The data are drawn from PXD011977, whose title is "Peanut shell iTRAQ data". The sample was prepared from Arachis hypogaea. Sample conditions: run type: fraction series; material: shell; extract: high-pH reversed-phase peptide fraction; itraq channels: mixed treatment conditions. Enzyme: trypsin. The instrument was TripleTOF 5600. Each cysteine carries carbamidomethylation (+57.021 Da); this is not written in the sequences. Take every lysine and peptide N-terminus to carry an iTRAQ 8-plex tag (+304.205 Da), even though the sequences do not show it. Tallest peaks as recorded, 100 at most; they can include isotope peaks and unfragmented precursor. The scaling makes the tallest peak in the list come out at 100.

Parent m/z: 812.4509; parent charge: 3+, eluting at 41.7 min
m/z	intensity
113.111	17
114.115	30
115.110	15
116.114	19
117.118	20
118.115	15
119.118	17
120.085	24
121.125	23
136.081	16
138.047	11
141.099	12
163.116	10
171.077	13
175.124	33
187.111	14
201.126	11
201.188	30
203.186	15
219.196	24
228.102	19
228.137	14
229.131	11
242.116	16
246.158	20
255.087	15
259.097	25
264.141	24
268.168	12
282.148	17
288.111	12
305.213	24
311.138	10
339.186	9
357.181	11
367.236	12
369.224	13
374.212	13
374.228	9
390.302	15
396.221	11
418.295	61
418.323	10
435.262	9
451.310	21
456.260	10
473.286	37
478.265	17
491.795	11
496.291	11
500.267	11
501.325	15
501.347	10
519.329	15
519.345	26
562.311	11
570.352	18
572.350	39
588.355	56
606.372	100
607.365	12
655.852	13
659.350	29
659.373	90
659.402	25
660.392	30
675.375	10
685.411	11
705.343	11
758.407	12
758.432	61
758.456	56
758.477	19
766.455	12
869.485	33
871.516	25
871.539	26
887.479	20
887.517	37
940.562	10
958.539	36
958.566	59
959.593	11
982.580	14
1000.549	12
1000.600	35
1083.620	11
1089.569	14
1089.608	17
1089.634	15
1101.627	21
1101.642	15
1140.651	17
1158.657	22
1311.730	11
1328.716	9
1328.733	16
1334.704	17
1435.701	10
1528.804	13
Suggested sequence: LTSPPSLTGTSMSLVSVVQAR
Confidence: confident, 99%
Other contenders: n/a
PTMs: only the fixed ones
Chemical formula: C98[13C]7H183N28[15N]O34S
Calculated monoisotopic mass: 2434.3408 Da
Backbone bonds with an ion: 16 of 20
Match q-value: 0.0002
Protein's organism: Arachis hypogaea
Precursor neutral mass: 2434.331 Da
Residues the ladder does not order: P4-S6, T10-S11, A20-R21
Identified fragments: 113.111: reporter | 114.115: reporter | 115.110: reporter | 116.114: reporter | 117.118: reporter | 118.115: reporter | 119.118: reporter | 229.131: y2-NH3 | 246.158: y2 | 305.213: tag ion | 357.181: y3-NH3 | 374.212: y3 | 390.302: a1 | 418.295: b1 | 456.260: y4-NH3 | 473.286: y4 | 501.325: b2-H2O | 519.345: b2 | 572.350: y5 | 588.355: b3-H2O | 606.372: b3 | 659.350: y13-NH3 2+ | 659.373: y6 | 685.411: b4-H2O | 758.456: y7 | 869.485: b6-H2O | 871.539: y8 | 887.517: b6 | 940.562: y9-H2O | 958.566: y9 | 982.580: b7-H2O | 1000.600: b7 | 1083.620: b8-H2O | 1089.608: y10 | 1101.642: b8 | 1140.651: b9-H2O | 1158.657: b9 | 1328.733: b11-H2O | 1334.704: y13